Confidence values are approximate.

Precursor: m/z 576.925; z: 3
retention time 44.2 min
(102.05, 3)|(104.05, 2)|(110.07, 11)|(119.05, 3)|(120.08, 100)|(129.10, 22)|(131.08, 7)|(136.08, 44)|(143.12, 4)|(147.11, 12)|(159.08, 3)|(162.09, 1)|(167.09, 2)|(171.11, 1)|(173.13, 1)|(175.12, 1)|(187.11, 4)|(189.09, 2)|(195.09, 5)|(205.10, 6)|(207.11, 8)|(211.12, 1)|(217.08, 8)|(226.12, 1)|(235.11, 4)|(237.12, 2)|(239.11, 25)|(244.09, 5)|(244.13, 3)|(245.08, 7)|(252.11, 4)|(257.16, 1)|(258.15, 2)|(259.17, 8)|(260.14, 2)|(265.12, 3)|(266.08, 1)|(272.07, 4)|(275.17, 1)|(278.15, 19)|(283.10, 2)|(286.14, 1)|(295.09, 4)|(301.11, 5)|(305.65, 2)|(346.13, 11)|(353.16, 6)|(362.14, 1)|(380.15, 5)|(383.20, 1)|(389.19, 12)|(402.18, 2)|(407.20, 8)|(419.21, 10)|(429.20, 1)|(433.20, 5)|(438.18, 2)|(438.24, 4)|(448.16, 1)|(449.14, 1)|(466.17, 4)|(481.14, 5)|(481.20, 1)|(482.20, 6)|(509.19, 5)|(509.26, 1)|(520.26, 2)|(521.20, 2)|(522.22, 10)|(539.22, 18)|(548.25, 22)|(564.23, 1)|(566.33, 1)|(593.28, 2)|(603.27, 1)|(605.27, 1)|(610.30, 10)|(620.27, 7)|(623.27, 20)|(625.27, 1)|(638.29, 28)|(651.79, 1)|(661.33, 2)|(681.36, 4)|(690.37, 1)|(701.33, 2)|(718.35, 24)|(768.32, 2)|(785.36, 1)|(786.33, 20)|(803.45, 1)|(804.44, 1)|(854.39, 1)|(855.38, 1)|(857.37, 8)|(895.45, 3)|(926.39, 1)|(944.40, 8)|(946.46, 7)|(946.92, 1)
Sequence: THNEGVFSAYTDEMK
Chance of being right: 99%
Modifications: none; Calculated mass: 1727.7461 Da; Matched intensity: 71%; Neutral mass: 1727.753 Da; Order taken from the database: T1-H2
What each peak is:
- imm(E), 102.05
- imm(M), 104.05
- imm(H), 110.07
- imm(F), 120.08
- y1-H2O, 129.10
- int. SA-CO, 131.08
- imm(Y), 136.08
- y1, 147.11
- int. SA, 159.08
- int. TD-CO, 189.09
- int. FS-CO, 207.11
- a2, 211.12
- int. TD, 217.08
- int. FS, 235.11
- int. YT-CO, 237.12
- b2, 239.11
- int. NE, 244.09
- int. DE, 245.08
- int. HN, 252.11
- y2-H2O, 260.14
- int. YT, 265.12
- y2, 278.15
- int. NEG-H2O, 283.10
- int. EGV, 286.14
- int. NEG, 301.11
- int. TDE, 346.13
- b3, 353.16
- int. YTD-H2O, 362.14
- int. YTD, 380.15
- y3-H2O, 389.19
- y3, 407.20
- b4, 482.20
- int. YTDE, 509.19
- y4, 522.22
- b5, 539.22
- y5, 623.27
- b6, 638.29
- b7, 785.36
- y6, 786.33
- b8-H2O, 854.39
- y7, 857.37
- b9-NH3, 926.39
- y8, 944.40

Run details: The sample: material: cell pellet. Peptides were produced with trypsin as the protease. Mass spectrometer used: Q Exactive.